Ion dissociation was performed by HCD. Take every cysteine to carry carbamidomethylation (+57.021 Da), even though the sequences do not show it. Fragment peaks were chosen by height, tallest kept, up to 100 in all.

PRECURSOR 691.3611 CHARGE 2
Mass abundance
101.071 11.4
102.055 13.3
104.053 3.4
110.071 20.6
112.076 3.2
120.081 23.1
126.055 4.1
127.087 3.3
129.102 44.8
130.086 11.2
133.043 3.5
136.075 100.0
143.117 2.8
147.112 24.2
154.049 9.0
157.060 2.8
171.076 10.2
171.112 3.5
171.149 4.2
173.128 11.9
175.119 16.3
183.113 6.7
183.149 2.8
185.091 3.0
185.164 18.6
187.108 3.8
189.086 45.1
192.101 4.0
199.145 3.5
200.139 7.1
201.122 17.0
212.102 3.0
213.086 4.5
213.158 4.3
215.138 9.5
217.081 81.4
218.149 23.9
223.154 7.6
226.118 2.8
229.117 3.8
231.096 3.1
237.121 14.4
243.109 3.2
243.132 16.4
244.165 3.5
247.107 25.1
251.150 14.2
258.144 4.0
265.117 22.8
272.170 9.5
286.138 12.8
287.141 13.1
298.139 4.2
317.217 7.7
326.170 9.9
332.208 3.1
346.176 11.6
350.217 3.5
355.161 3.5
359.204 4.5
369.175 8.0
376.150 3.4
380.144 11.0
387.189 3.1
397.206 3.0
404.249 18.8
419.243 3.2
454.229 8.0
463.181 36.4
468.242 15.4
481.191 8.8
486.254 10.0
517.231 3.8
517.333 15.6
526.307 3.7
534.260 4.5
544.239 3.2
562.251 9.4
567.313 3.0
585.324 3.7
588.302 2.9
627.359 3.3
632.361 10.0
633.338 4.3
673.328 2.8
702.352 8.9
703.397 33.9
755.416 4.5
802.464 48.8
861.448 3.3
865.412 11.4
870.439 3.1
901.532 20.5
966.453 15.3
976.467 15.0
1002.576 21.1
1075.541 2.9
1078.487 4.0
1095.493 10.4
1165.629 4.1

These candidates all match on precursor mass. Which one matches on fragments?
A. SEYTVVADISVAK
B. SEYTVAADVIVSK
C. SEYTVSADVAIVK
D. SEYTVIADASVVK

SEYTVVADISVAK, option A. The number of matched b and y ions is 13 for A, 8 for B, 8 for C and 8 for D.

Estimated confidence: almost certain, 99%
Labelled peaks: [(147.112, "y(1)"), (218.149, "y(2)"), (317.217, "y(3)"), (404.249, "y(4)"), (517.333, "y(5)"), (632.361, "y(6)"), (703.397, "y(7)"), (802.464, "y(8)"), (901.532, "y(9)"), (1002.576, "y(10)"), (217.081, "b(2)"), (380.144, "b(3)"), (481.191, "b(4)"), (129.102, "y(1)-H2O"), (130.086, "y(1)-NH3"), (200.139, "y(2)-H2O"), (201.122, "y(2)-NH3"), (463.181, "b(4)-H2O"), (562.251, "b(5)-H2O"), (189.086, "a(2)"), (143.117, "internal-VA-CO"), (171.112, "internal-VA"), (171.149, "internal-VV-CO"), (187.108, "internal-SV"), (199.145, "internal-VV"), (229.117, "internal-DI"), (237.121, "internal-YT-CO"), (247.107, "internal-YT-H2O"), (258.144, "internal-SVA"), (265.117, "internal-YT"), (286.138, "internal-VAD"), (387.189, "internal-ADIS"), (102.055, "imm E"), (136.075, "imm Y")]